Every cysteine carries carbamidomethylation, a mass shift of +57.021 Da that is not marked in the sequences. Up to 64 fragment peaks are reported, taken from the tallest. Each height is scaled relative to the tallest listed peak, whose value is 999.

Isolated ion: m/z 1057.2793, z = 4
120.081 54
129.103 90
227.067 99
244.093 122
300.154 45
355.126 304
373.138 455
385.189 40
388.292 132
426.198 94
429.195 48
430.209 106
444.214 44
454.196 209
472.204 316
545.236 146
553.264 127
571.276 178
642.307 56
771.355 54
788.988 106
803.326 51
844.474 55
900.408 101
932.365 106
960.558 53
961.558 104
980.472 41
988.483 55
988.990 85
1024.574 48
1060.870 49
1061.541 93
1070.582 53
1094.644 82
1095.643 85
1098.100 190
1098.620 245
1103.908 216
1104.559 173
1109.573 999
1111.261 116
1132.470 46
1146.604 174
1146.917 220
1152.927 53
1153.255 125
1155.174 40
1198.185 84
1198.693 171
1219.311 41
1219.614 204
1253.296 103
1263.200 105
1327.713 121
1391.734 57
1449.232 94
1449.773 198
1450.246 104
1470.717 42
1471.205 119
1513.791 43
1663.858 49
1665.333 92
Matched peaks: y3 at 388.292, y10 at 1094.644, y14++ at 788.988, y17++ at 960.558, y18++ at 1024.574, y19++ at 1098.100, y21++ at 1198.185, y24++ at 1391.734, y25++ at 1449.232, y29++ at 1663.858, y29+++ at 1109.573, b3 at 373.138, b4 at 472.204, b5 at 571.276, b6 at 642.307, b7 at 771.355, b8 at 900.408, y1-H2O at 129.103, b2-H2O at 227.067, b3-H2O at 355.126, b4-H2O at 454.196, b5-H2O at 553.264, a4 at 444.214, internal DQ at 244.093, internal VAE at 300.154, internal PGFQ at 430.209, internal PGFQD at 545.236, imm(F) at 120.081, y10 iso1 at 1095.643, y21++ iso1 at 1198.693
Call: EDQVVAEEPGFQDEEESLFQDIDLLQKHGINVADIKK [good, 90%]
PTMs: none; Formula: C185H289N47O66; Error: +4.2 ppm; Share of listed intensity explained: 57%; Protein: Meiotic recombination protein DMC1/LIM15 homolog (DMC1, Q14565); Residues: 3-39; Species: Homo sapiens; Observed mass: 4225.088 Da; Stretches of unproven order: E1-Q3, P9-Q12, S17-L18, D21-D23, L24-K27, H28-D34, I35-K37

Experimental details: Origin (species): Homo sapiens. The proteins underwent trypsin digestion. The spectra were recorded with HCD fragmentation.